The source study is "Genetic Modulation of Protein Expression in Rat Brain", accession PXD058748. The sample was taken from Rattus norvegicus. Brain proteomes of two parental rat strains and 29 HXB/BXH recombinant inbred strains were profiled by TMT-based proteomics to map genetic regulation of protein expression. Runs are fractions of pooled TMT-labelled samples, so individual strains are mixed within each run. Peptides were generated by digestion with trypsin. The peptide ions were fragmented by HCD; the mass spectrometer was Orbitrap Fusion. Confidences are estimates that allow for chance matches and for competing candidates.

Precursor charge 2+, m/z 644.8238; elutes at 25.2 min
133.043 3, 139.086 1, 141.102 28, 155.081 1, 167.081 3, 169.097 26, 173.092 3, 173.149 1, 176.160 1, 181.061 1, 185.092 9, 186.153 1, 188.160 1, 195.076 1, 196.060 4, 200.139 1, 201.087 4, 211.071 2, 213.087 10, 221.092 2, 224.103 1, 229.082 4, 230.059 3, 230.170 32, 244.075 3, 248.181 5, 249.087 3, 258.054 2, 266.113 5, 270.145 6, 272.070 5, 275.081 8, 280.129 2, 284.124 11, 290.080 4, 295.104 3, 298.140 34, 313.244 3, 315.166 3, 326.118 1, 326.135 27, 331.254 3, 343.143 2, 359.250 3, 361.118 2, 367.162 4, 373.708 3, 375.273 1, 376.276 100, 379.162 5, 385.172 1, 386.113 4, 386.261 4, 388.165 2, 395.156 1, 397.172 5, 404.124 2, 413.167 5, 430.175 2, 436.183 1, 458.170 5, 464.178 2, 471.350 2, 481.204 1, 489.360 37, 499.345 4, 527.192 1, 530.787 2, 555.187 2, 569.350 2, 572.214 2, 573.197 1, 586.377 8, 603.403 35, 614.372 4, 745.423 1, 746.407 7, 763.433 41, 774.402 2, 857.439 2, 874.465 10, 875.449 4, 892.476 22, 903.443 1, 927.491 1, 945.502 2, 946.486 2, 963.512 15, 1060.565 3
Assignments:
376.28  y1
489.36  y2
603.40  y3
763.43  y4
892.48  y5
963.51  y6
1060.57  y7
530.79  y7^2+
229.08  b2
326.14  b3
397.17  b4
359.25  y1-NH3
471.35  y2-H2O
586.38  y3-NH3
745.42  y4-H2O
746.41  y4-NH3
373.71  y4-NH3^2+
874.47  y5-H2O
875.45  y5-NH3
945.50  y6-H2O
946.49  y6-NH3
211.07  b2-H2O
379.16  b4-H2O
201.09  a2
298.14  a3
141.10  PA-CO internal
169.10  PA internal
185.09  DP-CO internal
213.09  DP internal
272.07  EC(+57.02)-H2O internal
275.08  C(+57.02)N internal
284.12  DPA internal
290.08  EC(+57.02) internal
361.12  AEC(+57.02) internal
386.11  EC(+57.02)N-H2O internal
388.17  C(+57.02)NI internal
404.12  EC(+57.02)N internal
413.17  DPAE internal
458.17  PAEC(+57.02) internal
572.21  PAEC(+57.02)N internal
133.04  imm C(cam)
230.17  cleaved tag
Best hit: (+42.01)-ADPAEC(+57.02)NIK(+229.16) (confidence 99%)
Modified residues: acetylation on the N-terminus, carbamidomethylation on C6 and a TMT 6/10/11-plex tag on K9
Matched intensity: 84%
Protein match: Kinesin-1 heavy chain (Kif5b, Q2PQA9)
Residues: 2-10
Order not shown by the fragments: A1-D2